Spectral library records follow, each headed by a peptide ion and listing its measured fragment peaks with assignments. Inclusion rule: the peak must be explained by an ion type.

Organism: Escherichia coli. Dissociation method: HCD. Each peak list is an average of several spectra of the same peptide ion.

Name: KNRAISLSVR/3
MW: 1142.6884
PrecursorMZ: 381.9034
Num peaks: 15
84.081 98 imm. K-NH3
86.097 100 imm. L/I
87.056 7 imm. N
112.087 3 imm. R-NH3
113.072 2 b2-H2O^2
158.092 8 y1-NH3
159.113 2 int. SV-CO
175.119 25 y1
187.107 3 int. SV
274.186 3 y2
361.218 25 y3
453.257 1 b4-NH3
474.304 11 y4
544.308 2 y5-NH3
561.338 18 y5
ID confidence: 0.99